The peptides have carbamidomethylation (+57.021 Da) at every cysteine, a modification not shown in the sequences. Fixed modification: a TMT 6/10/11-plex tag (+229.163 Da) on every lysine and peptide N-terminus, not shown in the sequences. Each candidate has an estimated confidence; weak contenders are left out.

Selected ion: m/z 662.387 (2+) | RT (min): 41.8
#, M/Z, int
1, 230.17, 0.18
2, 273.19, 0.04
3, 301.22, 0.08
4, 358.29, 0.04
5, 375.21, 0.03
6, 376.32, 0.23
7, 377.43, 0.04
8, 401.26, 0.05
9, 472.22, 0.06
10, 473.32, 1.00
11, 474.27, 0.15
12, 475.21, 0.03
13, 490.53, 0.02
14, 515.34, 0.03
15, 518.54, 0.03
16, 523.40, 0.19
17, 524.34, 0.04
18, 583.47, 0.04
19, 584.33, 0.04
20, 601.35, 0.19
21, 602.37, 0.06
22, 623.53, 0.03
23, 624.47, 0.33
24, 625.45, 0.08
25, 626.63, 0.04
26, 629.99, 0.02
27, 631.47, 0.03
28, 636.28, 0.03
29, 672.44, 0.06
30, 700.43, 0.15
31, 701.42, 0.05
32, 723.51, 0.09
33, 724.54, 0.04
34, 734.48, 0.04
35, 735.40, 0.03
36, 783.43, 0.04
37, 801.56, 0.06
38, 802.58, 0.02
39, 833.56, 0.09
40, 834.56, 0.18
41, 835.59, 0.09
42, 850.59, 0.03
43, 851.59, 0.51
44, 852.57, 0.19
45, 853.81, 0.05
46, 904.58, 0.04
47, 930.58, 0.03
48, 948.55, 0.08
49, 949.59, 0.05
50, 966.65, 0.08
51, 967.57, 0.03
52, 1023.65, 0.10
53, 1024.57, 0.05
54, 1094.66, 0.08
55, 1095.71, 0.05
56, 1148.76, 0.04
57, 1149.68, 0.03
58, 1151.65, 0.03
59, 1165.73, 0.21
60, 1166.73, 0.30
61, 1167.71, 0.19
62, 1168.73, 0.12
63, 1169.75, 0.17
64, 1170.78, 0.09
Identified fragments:
- 376.32: y(1)
- 523.40: y(2)
- 624.47: y(3)
- 723.51: y(4)
- 851.59: y(5)
- 966.65: y(6)
- 1023.65: y(7)
- 301.22: b(1)
- 473.32: b(3)
- 601.35: b(4)
- 700.43: b(5)
- 801.56: b(6)
- 833.56: y(5)-H2O
- 834.56: y(5)-NH3
- 583.47: b(4)-H2O
- 584.33: b(4)-NH3
- 783.43: b(6)-H2O
- 930.58: b(7)-H2O
- 273.19: a(1)
- 672.44: a(5)
- 377.43: y(1) 13C
- 474.27: b(3) 13C
- 524.34: y(2) 13C
- 602.37: b(4) 13C
- 625.45: y(3) 13C
- 701.42: b(5) 13C
- 724.54: y(4) 13C
- 802.58: b(6) 13C
- 835.59: y(5)-NH3 13C
- 852.57: y(5) 13C
- 967.57: y(6) 13C
- 1024.57: y(7) 13C
Possible identities:
1) AGDQVTFK [99%]
Modified residues: only the fixed ones
Formula: C54[13C]8H100N12[15N]2O17
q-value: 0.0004

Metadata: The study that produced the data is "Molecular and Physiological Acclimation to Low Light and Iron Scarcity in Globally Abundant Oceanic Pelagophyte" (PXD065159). organism=Pelagomonas calceolata. The sample: strain: CCMP1756; material: cells; medium: Aquil synthetic seawater; mixed conditions: iron replete, deplete and resupply at high and low light, day and night, plus pooled reference; fraction: 9. Peptides were generated by digestion with trypsin. Instrument = LTQ Orbitrap Velos; fragmentation = CID. Fragment m/z values are accurate only to about 0.5.